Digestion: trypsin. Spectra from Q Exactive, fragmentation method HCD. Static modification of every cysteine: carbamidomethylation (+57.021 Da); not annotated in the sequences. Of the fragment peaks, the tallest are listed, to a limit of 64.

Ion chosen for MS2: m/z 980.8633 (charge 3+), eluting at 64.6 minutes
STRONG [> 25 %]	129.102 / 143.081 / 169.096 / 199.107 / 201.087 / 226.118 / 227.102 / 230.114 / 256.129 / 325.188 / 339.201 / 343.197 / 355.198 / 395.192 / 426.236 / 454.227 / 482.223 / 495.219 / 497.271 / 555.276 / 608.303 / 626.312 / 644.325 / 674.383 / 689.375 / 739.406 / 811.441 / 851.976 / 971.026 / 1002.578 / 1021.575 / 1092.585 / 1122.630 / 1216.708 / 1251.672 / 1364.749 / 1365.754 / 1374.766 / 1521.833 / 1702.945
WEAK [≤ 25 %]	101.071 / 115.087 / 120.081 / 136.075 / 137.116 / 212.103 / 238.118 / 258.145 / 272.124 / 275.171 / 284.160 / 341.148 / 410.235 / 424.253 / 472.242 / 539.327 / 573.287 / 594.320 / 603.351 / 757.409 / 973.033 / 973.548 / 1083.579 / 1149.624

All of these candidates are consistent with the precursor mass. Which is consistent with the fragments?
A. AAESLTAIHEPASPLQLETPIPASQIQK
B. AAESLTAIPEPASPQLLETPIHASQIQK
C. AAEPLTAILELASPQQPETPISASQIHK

Answer B: AAESLTAIPEPASPQLLETPIHASQIQK. The b and y ion matches total 10 for A, 17 for B and 3 for C.

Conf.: 0.99
Labelled peaks:
101.071 → immonium Q
115.087 → a2
129.102 → y1-H2O
143.081 → b2
169.096 → internal PA
199.107 → internal TP
201.087 → internal AE
226.118 → internal PQ
227.102 → internal PE
238.118 → internal PAS-H2O
256.129 → internal PAS
258.145 → y2-NH3
272.124 → b3
275.171 → y2
339.201 → internal PQL
341.148 → b4-H2O
395.192 → internal PEPA
426.236 → internal SPQL
454.227 → b5-H2O
472.242 → b5
482.223 → internal PEPAS
555.276 → b6-H2O
573.287 → b6
594.320 → internal PASPQL
603.351 → y5
626.312 → b7-H2O
644.325 → b7
674.383 → y6
757.409 → b8
811.441 → y7
851.976 → y15^2+
971.026 → y18-NH3^2+
1021.575 → y9
1083.579 → y20-H2O^2+
1092.585 → y20^2+
1122.630 → y10
1251.672 → y11
1364.749 → y12
1365.754 → y12 13C
1702.945 → y15